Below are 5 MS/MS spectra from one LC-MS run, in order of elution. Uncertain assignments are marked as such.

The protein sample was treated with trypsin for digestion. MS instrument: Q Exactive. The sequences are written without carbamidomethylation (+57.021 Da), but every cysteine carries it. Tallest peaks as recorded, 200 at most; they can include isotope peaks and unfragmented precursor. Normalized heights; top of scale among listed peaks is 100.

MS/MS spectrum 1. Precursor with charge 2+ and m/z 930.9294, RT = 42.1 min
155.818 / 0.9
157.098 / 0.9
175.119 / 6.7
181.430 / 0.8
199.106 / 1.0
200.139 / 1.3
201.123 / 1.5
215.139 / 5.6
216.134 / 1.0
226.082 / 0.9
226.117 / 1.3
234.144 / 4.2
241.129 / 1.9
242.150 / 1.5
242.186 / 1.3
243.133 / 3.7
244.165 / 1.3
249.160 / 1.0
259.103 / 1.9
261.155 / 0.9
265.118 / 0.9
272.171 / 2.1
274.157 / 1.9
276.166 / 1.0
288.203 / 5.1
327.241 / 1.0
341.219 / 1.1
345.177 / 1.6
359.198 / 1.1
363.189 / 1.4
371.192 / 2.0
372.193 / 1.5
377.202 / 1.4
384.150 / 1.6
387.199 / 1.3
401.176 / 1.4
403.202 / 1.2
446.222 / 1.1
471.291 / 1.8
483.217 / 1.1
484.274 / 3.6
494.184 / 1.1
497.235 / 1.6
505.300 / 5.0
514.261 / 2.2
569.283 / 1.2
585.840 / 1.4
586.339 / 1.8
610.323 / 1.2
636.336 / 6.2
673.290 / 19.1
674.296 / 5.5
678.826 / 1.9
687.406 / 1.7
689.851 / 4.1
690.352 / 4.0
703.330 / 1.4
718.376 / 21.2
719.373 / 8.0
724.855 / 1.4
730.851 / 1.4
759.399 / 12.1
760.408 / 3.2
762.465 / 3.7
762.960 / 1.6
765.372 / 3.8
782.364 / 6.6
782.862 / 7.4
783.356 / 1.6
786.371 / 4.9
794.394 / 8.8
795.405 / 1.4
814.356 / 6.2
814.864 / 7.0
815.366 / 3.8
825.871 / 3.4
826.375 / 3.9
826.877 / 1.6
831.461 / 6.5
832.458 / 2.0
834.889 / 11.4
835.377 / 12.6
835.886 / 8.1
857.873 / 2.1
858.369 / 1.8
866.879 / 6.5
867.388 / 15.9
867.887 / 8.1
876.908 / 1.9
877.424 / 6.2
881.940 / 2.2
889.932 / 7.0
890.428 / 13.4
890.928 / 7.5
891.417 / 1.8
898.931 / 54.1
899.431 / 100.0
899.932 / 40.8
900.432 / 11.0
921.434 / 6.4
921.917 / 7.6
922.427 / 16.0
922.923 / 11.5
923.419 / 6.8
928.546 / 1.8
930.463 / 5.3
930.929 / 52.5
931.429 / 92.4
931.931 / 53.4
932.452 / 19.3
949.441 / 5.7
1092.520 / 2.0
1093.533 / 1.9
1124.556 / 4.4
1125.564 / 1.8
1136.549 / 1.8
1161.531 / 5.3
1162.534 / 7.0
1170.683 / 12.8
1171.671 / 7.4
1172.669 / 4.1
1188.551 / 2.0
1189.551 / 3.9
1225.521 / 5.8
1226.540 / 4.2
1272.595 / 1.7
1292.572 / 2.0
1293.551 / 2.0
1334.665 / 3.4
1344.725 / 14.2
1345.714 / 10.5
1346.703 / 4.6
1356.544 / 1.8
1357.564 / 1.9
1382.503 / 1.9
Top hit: TREGNDLYM[Oxidation]EMK[Methyl]ESK
Estimated confidence: 50%
Other contenders: TREGNDLYM[Oxidation]EMKE[Methyl]SK, 40%
The doubt is over which residue is modified.
Explained peaks under the best match:
* 216.134 = y2-H2O
* 234.144 = y2
* 241.129 = b2-NH3
* 345.177 = y3-H2O
* 359.198 = a3
* 363.189 = y3
* 387.199 = b3
* 505.300 = y4
* 636.336 = y5
* 673.290 = b6
* 674.296 = b6 isotope
* 765.372 = y6
* 786.371 = b7
* 814.356 = b13++
* 814.864 = b13++ isotope
* 815.366 = b13++ 2nd isotope
* 857.873 = b14++
* 858.369 = b14++ isotope
* 898.931 = precursor-CH4SO++
* 899.431 = precursor-CH4SO++ isotope
* 899.932 = precursor-CH4SO++ 2nd isotope
* 900.432 = precursor-CH4SO++ 3rd isotope
* 921.917 = precursor-H2O++
* 922.427 = precursor-NH3++
* 922.923 = precursor-NH3++ isotope
* 923.419 = precursor-NH3++ 2nd isotope
* 930.929 = precursor++
* 931.429 = precursor++ isotope
* 931.931 = precursor++ 2nd isotope
* 949.441 = b8
* 1124.556 = y9-CH4SO
* 1125.564 = y9-CH4SO isotope
* 1188.551 = y9
* 1225.521 = b10
* 1356.544 = b11

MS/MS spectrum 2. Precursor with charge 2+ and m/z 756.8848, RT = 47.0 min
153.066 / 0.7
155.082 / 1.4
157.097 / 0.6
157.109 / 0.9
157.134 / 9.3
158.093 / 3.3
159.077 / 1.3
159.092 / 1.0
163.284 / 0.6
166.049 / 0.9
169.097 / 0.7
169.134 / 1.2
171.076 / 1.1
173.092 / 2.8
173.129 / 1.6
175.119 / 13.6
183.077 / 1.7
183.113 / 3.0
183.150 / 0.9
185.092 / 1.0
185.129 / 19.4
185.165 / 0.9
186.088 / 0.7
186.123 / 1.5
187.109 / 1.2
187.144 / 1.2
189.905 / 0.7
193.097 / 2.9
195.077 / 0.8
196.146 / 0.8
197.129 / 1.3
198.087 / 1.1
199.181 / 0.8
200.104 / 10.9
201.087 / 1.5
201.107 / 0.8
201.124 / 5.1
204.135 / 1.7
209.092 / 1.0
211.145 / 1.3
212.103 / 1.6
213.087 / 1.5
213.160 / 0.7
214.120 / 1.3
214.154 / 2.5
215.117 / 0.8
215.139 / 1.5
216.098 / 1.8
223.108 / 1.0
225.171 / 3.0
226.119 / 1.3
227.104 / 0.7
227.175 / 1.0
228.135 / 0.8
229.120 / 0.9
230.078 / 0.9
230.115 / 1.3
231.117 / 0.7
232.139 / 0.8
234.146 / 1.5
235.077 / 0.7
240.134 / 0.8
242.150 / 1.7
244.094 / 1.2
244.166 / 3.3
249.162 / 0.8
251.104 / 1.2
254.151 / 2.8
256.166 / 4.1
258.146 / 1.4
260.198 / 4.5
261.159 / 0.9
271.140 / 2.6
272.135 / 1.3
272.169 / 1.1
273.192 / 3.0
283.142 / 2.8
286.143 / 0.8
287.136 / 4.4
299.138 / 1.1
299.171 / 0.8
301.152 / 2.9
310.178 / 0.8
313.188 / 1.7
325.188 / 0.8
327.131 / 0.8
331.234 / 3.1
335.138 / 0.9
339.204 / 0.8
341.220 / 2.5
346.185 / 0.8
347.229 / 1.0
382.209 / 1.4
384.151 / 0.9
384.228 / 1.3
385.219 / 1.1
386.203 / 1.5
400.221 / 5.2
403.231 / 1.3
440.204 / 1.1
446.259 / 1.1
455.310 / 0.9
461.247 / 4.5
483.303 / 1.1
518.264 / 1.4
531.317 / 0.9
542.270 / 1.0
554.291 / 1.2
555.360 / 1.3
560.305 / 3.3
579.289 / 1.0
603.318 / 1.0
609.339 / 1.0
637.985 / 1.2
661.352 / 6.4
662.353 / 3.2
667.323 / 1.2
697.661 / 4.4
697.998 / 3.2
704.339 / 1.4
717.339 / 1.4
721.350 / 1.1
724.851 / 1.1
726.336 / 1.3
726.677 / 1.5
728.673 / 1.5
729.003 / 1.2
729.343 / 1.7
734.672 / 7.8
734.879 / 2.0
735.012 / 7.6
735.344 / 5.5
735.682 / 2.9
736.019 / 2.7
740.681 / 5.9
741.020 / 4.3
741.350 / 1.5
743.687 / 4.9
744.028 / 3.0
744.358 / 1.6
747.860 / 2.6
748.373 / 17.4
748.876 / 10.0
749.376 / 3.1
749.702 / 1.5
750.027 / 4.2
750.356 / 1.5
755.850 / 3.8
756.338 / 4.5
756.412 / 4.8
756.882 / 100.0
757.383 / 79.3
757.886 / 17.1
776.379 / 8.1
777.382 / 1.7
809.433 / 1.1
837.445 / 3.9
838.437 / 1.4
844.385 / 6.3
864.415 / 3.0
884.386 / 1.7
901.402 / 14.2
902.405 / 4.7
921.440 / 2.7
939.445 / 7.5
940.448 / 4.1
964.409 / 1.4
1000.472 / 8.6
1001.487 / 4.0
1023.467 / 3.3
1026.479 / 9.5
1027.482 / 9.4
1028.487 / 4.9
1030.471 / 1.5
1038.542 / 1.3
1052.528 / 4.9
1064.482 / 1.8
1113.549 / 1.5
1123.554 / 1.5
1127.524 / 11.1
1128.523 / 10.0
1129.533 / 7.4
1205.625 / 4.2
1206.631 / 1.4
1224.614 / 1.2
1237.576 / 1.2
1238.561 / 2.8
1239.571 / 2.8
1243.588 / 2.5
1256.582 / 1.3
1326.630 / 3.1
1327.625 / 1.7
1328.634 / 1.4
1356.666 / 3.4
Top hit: RINVYYNEATGGR
Estimated confidence: 75%
Explained peaks:
* 157.109 = y1-H2O
* 158.093 = y1-NH3
* 175.119 = y1
* 215.117 = y2-NH3
* 232.139 = y2
* 272.135 = y3-NH3
* 287.136 = y6-NH3++
* 455.310 = a4
* 461.247 = y5
* 483.303 = b4
* 704.339 = y7
* 748.373 = precursor-NH3++
* 748.876 = precursor-NH3++ isotope
* 749.376 = precursor-NH3++ 2nd isotope
* 809.433 = b6
* 1030.471 = y9
* 1052.528 = b8
* 1123.554 = b9
* 1224.614 = b10
* 1243.588 = y11
* 1356.666 = y12

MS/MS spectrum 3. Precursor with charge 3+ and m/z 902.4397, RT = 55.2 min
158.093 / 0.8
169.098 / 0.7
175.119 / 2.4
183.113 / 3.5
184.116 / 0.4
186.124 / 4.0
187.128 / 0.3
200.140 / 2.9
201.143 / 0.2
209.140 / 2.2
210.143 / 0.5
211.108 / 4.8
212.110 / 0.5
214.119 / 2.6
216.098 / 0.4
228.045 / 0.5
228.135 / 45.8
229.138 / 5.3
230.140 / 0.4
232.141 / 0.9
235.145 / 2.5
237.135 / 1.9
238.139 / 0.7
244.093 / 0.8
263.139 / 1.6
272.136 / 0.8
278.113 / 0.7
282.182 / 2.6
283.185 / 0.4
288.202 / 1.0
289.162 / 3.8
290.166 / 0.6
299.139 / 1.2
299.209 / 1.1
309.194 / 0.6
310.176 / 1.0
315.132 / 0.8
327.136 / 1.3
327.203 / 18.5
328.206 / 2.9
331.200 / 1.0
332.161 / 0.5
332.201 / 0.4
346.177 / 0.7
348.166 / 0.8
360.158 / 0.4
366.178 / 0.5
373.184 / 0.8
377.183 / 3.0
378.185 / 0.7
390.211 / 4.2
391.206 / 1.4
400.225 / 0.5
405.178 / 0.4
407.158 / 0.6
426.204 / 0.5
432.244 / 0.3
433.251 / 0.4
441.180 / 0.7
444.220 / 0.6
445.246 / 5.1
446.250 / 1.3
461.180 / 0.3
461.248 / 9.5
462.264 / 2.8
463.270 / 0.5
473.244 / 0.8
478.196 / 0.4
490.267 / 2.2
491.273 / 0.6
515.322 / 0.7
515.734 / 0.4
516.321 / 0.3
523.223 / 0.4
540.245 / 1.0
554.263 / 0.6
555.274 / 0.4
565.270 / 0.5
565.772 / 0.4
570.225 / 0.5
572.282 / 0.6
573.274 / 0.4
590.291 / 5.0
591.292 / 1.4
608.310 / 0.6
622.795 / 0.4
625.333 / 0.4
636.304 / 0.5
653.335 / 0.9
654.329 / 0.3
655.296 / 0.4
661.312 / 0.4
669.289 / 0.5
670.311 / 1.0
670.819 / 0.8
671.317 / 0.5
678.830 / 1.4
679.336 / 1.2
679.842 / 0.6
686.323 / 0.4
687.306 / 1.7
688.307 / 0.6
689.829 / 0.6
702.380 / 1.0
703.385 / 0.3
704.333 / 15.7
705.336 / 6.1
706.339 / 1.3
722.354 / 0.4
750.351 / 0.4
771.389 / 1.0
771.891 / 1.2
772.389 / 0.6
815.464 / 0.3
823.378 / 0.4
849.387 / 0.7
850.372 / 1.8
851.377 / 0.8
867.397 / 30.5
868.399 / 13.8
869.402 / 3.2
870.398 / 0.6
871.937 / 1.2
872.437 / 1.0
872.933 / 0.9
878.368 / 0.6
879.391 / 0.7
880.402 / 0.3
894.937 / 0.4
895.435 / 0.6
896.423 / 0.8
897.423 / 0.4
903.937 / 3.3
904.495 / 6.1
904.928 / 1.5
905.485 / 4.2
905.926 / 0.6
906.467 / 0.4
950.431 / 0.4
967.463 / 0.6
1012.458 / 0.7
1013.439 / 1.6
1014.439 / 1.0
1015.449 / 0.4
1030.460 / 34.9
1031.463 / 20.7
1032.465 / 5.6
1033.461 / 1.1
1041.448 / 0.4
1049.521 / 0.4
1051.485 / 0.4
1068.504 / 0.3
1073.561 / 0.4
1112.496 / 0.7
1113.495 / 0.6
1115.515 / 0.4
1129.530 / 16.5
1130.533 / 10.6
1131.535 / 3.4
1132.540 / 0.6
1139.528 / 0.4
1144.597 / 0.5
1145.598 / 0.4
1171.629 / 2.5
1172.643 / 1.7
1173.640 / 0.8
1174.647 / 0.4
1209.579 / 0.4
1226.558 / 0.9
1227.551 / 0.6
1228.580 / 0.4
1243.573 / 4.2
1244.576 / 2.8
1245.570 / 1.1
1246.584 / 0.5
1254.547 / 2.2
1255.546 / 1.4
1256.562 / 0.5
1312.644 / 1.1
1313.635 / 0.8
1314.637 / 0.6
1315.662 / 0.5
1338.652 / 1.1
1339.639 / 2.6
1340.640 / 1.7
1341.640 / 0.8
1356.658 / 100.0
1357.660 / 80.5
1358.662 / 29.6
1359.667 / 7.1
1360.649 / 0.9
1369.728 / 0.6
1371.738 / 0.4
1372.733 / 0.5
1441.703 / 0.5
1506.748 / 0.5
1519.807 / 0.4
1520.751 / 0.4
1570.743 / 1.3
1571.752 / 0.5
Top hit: unknown

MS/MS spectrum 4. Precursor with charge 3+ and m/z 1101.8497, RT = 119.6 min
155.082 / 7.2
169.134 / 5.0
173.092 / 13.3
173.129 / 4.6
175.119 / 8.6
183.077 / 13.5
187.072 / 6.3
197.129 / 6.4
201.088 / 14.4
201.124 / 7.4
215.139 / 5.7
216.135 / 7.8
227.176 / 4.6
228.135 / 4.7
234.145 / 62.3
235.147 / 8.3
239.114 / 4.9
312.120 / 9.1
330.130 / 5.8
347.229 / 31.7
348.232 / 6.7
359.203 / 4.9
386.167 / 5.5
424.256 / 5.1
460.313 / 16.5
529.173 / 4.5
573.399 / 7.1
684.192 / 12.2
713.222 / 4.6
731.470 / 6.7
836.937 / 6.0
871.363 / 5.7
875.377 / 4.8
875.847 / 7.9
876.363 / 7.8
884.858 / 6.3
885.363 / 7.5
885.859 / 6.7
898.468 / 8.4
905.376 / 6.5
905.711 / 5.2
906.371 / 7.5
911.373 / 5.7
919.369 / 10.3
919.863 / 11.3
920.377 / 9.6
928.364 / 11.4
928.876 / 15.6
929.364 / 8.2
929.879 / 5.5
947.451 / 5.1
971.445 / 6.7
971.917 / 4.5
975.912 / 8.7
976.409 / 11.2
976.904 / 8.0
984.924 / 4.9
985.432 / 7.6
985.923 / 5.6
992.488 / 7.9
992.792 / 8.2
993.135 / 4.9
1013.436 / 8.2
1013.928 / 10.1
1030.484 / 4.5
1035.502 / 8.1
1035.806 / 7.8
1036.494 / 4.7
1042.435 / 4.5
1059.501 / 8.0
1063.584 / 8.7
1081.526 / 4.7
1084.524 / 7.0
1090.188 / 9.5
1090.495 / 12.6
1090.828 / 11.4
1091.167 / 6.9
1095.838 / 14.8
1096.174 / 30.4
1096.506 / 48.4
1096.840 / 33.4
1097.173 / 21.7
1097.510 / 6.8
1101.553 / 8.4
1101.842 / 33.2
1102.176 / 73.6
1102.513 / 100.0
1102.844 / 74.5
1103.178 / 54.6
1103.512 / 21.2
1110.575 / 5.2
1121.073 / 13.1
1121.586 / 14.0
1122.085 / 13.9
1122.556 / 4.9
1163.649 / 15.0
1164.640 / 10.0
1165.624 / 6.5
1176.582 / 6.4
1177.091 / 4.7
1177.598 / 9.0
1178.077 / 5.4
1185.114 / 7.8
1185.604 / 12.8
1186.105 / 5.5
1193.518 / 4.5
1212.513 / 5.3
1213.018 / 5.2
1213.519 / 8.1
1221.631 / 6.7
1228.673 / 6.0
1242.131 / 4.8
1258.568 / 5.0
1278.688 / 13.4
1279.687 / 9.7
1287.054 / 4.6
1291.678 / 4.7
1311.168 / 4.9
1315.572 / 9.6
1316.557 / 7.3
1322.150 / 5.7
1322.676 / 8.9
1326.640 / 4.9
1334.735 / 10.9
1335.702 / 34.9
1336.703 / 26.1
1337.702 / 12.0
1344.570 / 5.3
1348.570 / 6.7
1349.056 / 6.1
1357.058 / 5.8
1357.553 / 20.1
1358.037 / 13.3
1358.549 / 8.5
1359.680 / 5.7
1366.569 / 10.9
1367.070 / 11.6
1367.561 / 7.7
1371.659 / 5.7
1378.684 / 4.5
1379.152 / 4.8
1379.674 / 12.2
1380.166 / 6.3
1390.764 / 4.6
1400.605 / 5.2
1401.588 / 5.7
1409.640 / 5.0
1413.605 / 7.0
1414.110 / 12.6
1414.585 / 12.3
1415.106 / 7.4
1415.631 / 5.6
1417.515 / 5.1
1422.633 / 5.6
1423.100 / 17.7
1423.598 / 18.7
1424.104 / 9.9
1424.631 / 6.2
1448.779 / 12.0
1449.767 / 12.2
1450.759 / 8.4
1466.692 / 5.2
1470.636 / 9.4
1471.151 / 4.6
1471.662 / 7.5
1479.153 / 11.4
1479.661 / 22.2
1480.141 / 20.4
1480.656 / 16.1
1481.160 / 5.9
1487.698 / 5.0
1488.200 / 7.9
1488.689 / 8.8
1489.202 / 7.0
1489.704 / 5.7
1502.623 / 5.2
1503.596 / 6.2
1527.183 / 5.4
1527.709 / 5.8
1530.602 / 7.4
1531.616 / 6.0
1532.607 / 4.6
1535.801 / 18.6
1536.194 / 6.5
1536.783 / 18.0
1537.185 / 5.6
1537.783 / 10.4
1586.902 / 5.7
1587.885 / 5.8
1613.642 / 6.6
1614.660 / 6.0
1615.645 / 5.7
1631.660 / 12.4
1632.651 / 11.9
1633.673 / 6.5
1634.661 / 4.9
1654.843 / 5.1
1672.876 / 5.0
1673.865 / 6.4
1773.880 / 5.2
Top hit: EAEGCDCLQGFQLTHSLGGGTGSGMGTLLISK with a sodium ion in place of a proton (+21.982 Da); the site is not settled
Estimated confidence: 90%
Explained peaks:
* 173.092 = a2
* 173.129 = int SL-CO
* 183.077 = b2-H2O
* 187.072 = int EG
* 197.129 = int LT-H2O
* 201.088 = b2
* 201.124 = int SL
* 215.139 = int LT
* 216.135 = y2-H2O
* 227.176 = int LL
* 228.135 = int LGG
* 234.145 = y2
* 235.147 = y2 isotope
* 239.114 = int TH
* 312.120 = b3-H2O
* 330.130 = b3
* 347.229 = y3
* 348.232 = y3 isotope
* 460.313 = y4
* 529.173 = b5-H2O
* 573.399 = y5
* 684.192 = b6
* 731.470 = y7
* 836.937 = y18++
* 875.847 = b15-H2O++
* 884.858 = b15++
* 885.363 = b15++ isotope
* 885.859 = b15++ 2nd isotope
* 919.369 = b16-H2O++
* 919.863 = b16-H2O++ isotope
* 928.364 = b16++
* 975.912 = b17-H2O++
* 976.409 = b17-H2O++ isotope
* 976.904 = b17-H2O++ 2nd isotope
* 984.924 = b17++
* 985.432 = b17++ isotope
* 1013.436 = b18++
* 1063.584 = y11
* 1095.838 = precursor-H2O+++
* 1096.174 = precursor-H2O+++ isotope
* 1096.506 = precursor-H2O+++ 2nd isotope
* 1096.840 = precursor-H2O+++ 3rd isotope
* 1101.842 = precursor+++
* 1102.176 = precursor+++ isotope
* 1102.513 = precursor+++ 2nd isotope
* 1102.844 = precursor+++ 3rd isotope
* 1212.513 = b24-H2O++
* 1213.018 = b24-H2O++ isotope
* 1213.519 = b24-H2O++ 2nd isotope
* 1278.688 = y14
* 1279.687 = y14 isotope
* 1335.702 = y15
* 1336.703 = y15 isotope
* 1337.702 = y15 2nd isotope
* 1357.058 = b27-H2O++
* 1357.553 = b27-NH3++
* 1413.605 = b28-H2O++
* 1414.110 = b28-H2O++ isotope
* 1417.515 = b12
* 1448.779 = y16
* 1470.636 = b29-NH3++
* 1479.153 = b29++
* 1479.661 = b29++ isotope
* 1487.698 = y29++
* 1488.200 = y29++ isotope
* 1488.689 = y29++ 2nd isotope
* 1489.202 = y29++ 3rd isotope
* 1527.183 = b30-NH3++
* 1530.602 = b13
* 1531.616 = b13 isotope
* 1532.607 = b13 2nd isotope
* 1535.801 = y17
* 1613.642 = b14-H2O
* 1631.660 = b14
* 1632.651 = b14 isotope
* 1654.843 = y18-H2O
* 1672.876 = y18

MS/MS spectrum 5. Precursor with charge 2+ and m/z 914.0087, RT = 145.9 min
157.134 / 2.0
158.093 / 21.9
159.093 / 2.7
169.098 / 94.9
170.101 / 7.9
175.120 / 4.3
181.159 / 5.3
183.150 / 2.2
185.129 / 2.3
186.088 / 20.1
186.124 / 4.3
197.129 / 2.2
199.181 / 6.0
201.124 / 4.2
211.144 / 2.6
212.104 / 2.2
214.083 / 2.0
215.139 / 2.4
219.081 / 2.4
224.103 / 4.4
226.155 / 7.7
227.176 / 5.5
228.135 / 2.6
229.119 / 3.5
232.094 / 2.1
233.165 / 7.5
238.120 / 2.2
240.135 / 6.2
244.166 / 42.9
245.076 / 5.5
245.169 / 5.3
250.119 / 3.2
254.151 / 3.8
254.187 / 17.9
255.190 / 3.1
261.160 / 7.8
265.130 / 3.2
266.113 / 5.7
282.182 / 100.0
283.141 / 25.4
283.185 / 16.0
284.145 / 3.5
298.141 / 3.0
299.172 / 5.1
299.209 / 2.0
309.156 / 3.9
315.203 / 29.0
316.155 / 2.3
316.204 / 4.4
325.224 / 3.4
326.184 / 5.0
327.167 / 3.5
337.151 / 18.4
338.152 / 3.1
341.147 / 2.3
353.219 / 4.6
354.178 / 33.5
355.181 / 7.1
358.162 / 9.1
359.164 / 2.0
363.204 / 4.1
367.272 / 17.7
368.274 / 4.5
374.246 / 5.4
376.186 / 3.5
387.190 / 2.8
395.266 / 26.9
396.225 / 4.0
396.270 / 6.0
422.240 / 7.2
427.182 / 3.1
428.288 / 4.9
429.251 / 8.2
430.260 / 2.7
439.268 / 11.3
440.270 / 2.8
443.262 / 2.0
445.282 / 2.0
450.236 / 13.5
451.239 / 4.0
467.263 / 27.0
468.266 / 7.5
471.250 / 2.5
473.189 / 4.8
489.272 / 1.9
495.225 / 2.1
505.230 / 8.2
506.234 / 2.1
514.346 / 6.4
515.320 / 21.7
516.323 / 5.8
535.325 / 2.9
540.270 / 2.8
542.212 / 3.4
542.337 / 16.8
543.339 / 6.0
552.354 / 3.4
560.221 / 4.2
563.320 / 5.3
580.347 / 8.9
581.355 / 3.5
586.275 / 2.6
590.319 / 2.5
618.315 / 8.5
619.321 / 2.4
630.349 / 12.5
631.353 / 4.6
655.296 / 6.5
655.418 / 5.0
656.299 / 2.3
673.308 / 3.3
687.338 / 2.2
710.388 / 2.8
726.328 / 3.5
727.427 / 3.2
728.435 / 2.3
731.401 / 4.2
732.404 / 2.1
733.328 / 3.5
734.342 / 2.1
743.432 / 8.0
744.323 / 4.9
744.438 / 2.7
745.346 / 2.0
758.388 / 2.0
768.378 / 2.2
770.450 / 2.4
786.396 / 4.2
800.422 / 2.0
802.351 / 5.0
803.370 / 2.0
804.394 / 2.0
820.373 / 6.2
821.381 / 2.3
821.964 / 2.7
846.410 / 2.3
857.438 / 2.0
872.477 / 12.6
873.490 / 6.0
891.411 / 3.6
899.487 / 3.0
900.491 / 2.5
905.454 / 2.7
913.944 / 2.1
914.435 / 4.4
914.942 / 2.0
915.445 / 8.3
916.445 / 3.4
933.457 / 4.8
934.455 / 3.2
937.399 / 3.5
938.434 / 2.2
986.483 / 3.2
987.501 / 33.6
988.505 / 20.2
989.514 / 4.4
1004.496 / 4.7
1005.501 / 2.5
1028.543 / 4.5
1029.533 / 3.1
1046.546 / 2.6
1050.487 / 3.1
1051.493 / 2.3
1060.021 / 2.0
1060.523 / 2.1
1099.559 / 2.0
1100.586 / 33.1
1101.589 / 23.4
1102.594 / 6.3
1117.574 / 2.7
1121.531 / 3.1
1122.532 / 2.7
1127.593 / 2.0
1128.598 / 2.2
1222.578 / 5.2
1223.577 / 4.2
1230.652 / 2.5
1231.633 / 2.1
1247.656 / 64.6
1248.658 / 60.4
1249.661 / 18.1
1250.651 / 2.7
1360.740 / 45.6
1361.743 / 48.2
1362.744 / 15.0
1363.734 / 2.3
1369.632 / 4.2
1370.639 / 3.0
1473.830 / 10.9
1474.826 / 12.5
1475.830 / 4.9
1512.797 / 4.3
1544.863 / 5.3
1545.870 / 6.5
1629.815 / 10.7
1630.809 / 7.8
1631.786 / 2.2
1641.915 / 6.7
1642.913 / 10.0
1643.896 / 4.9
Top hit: no peptide assigned